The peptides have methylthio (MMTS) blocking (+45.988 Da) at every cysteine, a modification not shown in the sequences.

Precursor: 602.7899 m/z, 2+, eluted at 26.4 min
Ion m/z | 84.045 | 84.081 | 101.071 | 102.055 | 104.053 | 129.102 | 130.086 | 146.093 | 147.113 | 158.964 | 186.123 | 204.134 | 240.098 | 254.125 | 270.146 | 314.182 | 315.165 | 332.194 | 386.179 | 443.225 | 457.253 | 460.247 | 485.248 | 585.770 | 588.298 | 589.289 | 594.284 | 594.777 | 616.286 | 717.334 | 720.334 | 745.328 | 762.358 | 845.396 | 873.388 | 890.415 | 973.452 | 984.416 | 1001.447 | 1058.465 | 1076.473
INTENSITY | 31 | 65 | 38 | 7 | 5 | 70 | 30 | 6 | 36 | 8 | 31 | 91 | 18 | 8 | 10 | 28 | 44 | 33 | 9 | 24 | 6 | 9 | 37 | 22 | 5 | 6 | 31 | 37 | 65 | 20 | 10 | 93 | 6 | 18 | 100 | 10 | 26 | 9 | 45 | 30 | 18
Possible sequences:
- NRDVMEQQGK (secure)
Modifications: none | Chemical formula: C47H81N17O18S | Precursor error: -1.1 ppm | Bond coverage: 7 of 9 | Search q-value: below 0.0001 | Species: Saccharomyces cerevisiae | Residues the ladder does not order: N1-D3
Ion assignments: 84.045 [imm(E-18)], 84.081 [imm(K-17)], 101.071 [imm(Q)], 102.055 [imm(E)], 104.053 [imm(M)], 129.102 [y1-18], 130.086 [y1-17], 147.113 [y1], 186.123 [y2-18], 204.134 [y2], 254.125 [b2-17], 314.182 [y3-18], 315.165 [y3-17], 332.194 [y3], 386.179 [b3], 443.225 [y4-17], 457.253 [a4], 460.247 [y4], 485.248 [b4], 589.289 [y5], 594.284 [precursor-17^2], 616.286 [b5], 717.334 [a6], 720.334 [y6], 745.328 [b6], 845.396 [a7], 873.388 [b7], 973.452 [a8], 984.416 [b8-17], 1001.447 [b8], 1058.465 [b9]

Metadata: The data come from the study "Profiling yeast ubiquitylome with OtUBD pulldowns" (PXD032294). The sample material stems from Saccharomyces cerevisiae. Sample conditions: material: whole cell lysate, affinity pulldown eluate; medium: YPD; time: mid-exponential phase. The proteins had been digested by trypsin. Instrument = Q Exactive.